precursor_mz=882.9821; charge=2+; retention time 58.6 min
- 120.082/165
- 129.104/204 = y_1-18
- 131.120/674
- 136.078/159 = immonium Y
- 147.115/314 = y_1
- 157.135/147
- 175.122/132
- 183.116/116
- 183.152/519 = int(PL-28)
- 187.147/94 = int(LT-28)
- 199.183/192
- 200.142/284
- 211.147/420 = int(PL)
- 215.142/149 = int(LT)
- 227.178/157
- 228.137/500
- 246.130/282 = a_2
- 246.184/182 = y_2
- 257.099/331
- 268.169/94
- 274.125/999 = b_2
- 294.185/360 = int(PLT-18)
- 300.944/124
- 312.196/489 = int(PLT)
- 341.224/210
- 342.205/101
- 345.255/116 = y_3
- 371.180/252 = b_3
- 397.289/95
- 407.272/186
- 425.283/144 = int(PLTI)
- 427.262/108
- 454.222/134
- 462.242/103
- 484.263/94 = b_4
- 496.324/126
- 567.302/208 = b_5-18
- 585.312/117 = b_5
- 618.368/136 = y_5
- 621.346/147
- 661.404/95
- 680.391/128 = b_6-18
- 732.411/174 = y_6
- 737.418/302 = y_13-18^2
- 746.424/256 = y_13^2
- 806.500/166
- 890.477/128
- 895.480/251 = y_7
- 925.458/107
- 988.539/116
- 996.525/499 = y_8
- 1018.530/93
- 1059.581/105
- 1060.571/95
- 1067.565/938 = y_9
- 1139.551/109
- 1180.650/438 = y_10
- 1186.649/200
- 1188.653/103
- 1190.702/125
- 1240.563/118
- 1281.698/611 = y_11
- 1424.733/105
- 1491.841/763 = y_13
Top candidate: IC(cam)PLTIATYNSWVVK
Confidence: 0.99
Mods: carbamidomethylation on C2
Chemical formula: C82H129N19O22S
Theoretical neutral mass: 1763.9280 Da
Share of listed intensity explained: 62%
Bonds covered: 12 of 14
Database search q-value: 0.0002
Protein match: bis(5'-nucleosyl)-tetraphosphatase (symmetrical) (yqeK, A0AAW9K8J5)
Residues: 185-199
Taxon: Carnobacterium maltaromaticum
Precursor neutral mass: 1763.950 Da
Residues whose order the peaks leave open: I1-C2, S11-W12

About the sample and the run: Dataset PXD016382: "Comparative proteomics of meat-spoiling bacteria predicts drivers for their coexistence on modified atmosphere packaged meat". Conditions of this sample: material: bacterial cells; medium: meat simulation medium; time: exponential growth phase. Peptides were generated by digestion with trypsin. MS instrument: Q Exactive HF-X | fragmentation: HCD.